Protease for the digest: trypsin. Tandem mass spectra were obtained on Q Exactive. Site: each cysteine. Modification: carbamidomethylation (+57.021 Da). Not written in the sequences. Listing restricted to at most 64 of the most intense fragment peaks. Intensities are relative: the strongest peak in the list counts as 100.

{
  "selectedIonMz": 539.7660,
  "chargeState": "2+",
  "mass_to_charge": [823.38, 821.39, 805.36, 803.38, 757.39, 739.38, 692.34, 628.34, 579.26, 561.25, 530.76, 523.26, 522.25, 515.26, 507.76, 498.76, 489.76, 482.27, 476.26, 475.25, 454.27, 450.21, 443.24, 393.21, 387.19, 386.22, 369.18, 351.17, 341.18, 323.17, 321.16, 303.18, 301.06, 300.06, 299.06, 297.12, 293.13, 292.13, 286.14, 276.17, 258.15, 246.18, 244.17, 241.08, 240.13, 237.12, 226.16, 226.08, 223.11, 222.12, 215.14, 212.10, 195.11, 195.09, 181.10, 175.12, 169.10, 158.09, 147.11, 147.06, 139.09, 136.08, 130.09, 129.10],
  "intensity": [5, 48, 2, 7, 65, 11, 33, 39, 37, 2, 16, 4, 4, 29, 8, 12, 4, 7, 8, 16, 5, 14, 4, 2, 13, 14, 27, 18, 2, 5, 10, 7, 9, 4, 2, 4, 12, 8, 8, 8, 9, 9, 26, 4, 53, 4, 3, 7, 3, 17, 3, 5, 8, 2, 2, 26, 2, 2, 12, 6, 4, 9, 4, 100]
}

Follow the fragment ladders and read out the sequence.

With m/z 539.7660 and charge 2+, the precursor has a neutral mass of 1077.517 Da.

For the y series, read from the C-terminus and start from water plus a proton (19.018):
y1 175.12: +156.10 = R
y2 303.18: +128.06 = Q
y3 450.21: +147.03 = M(+15.99)
y4 579.26: +129.05 = E
y5 692.34: +113.08 = L/I
y6 821.39: +129.05 = E
Remaining mass between the last y ion and MH+: 257.13 = a gap that may be A + W, or E + K, or R + T (this step gives no order)

b series from the N-terminal end, starting value H+ (1.007):
b2 258.15: +257.14 = a gap that may be E + K, or R + T (this step gives no order)
b3 387.19: +129.04 = E

So far the sequence reads [gap 257.14]ELEM(ox)QR, with masses in place of the unread parts. Any L could be I.

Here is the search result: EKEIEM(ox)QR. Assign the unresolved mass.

257.14 = EK (calculated 257.138)
Peptide mass: 1077.512 Da (calculated).

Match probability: 99%
Fragment matches: y1 +R at 175.12; y2 +Q at 303.18; y3 +M(ox) at 450.21; y4 +E at 579.26; y5 +I at 692.34; y6 +E at 821.39; y7^2 +K at 475.25; b2 +EK at 258.15; b3 +E at 387.19; y1-NH3 at 158.09; y3-CH4SO at 386.22; y4-CH4SO at 515.26; y4-H2O at 561.25; y5-CH4SO at 628.34; y6-CH4SO at 757.39; y6-H2O at 803.38; y7-CH4SO^2 at 443.24; b2-H2O at 240.13; b3-H2O at 369.18; b4-H2O at 482.27; precursor-H2O^2 at 530.76